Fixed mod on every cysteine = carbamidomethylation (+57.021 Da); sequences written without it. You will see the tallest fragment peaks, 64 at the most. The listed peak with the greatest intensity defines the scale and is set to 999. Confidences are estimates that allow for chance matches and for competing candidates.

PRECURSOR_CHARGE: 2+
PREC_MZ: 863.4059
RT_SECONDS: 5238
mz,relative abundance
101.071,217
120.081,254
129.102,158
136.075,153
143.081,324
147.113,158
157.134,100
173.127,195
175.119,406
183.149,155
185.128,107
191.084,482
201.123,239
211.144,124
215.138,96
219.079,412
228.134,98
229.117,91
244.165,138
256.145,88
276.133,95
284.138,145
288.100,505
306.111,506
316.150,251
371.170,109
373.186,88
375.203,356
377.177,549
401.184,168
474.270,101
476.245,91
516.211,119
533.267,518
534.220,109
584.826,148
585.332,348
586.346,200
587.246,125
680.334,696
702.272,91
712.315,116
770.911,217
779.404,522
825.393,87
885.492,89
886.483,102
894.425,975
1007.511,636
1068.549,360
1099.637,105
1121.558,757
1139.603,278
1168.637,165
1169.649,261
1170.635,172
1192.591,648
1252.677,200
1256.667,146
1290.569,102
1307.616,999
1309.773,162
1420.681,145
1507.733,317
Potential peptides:
  SMSLDANLDVFGVSDR (99%)
Modified residues: none
Chemical formula: C72H116N20O27S
Cleavages seen: 13 of 15
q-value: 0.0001
Protein match: MI domain-containing protein (MARPO_0154s0021, A0A2R6W4L9)
Precursor neutral mass: 1724.797 Da
Peak annotations: y12 (1307.62), y8 (894.43), y10 (1121.56), y6 (680.33), y11 (1192.59), y9 (1007.51), y3 (377.18), y7 (779.40), y5 (533.27), b3 (306.11), b3-H2O (288.10), a2 (191.08), b2 (219.08), y1 (175.12), y14 (1507.73), imm F (120.08), int(SLD) (316.15), int(SL) (201.12), int(SL-CO) (173.13), b4-H2O (401.18), b6-H2O (587.25), b5-H2O (516.21), b5 (534.22), int(NL) (228.13), y4 (476.25), int(LD) (229.12), b7-NH3 (702.27)
Probable second peptide in the scan: VFQVIAPEGLEADIPK/2 at m/z 863.48, with y1 (147.11), y2 (244.17), b3 (375.20), b4 (474.27), y10 (1068.55), y12 (1252.68)

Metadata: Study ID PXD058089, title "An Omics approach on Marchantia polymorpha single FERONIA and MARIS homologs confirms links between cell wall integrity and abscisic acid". Sample species: Marchantia polymorpha. Conditions of this sample: run type: fraction series; material: thallus with rhizoids; pooled conditions: Tak-1, Tak-2, Mpfer-1, Mpmri-1; extract: strong cation exchange fractionation; fraction: SCX fraction 6. Proteolytic enzyme: trypsin. Peptides were fragmented with HCD and the spectra were recorded on Q Exactive Plus.